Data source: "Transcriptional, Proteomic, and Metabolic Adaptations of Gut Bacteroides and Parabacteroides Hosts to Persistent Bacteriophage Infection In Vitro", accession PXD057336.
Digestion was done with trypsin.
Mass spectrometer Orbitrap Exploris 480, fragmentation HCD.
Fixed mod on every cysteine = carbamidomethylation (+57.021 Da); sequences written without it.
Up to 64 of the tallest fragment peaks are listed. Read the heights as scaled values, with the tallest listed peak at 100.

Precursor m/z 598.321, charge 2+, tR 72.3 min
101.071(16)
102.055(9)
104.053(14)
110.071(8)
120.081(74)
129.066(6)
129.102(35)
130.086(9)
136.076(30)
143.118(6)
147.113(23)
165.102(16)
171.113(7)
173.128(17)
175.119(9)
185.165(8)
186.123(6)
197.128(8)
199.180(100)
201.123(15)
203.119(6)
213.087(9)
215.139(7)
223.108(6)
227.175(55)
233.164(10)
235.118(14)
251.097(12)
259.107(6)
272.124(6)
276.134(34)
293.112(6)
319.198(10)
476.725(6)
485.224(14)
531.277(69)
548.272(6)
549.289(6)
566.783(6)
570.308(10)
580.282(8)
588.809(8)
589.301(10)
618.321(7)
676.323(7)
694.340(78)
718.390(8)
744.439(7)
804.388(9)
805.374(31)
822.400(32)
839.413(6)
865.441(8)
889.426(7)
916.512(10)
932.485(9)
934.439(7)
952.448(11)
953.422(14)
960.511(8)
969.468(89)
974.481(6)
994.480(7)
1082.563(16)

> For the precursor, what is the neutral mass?
From (m/z − 1.00728) × 2 we get 1194.627 Da.

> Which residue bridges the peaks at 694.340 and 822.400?
For a gap of 128.060, the match is glutamine (Q), with residue mass 128.059.

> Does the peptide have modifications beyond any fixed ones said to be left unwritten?
No reportable modification.

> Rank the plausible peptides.
LLFQYPDATK
How sure: almost certain
Runners-up: none found

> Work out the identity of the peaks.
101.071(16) [imm. Q]
102.055(9) [?]
104.053(14) [?]
110.071(8) [?]
120.081(74) [imm. F]
129.066(6) [?]
129.102(35) [y1-18]
130.086(9) [y1-17]
136.076(30) [imm. Y]
143.118(6) [?]
147.113(23) [y1]
165.102(16) [?]
171.113(7) [?]
173.128(17) [?]
175.119(9) [?]
185.165(8) [?]
186.123(6) [?]
197.128(8) [?]
199.180(100) [a2]
201.123(15) [?]
203.119(6) [?]
213.087(9) [int(PD)]
215.139(7) [?]
223.108(6) [?]
227.175(55) [b2]
233.164(10) [?]
235.118(14) [?]
251.097(12) [?]
259.107(6) [?]
272.124(6) [?]
276.134(34) [int(FQ)]
293.112(6) [?]
319.198(10) [y3]
476.725(6) [y8-17(2+)]
485.224(14) [?]
531.277(69) [y5]
548.272(6) [?]
549.289(6) [?]
566.783(6) [?]
570.308(10) [?]
580.282(8) [?]
588.809(8) [?]
589.301(10) [?]
618.321(7) [?]
676.323(7) [y6-18]
694.340(78) [y6]
718.390(8) [?]
744.439(7) [?]
804.388(9) [y7-18]
805.374(31) [y7-17]
822.400(32) [y7]
839.413(6) [?]
865.441(8) [?]
889.426(7) [?]
916.512(10) [?]
932.485(9) [?]
934.439(7) [?]
952.448(11) [y8-17]
953.422(14) [?]
960.511(8) [?]
969.468(89) [y8]
974.481(6) [?]
994.480(7) [?]
1082.563(16) [?]

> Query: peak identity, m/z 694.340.
m/z 694.340 is identified as y6, representing the last 6 residues (YPDATK), charge 1+.

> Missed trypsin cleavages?
No missed sites.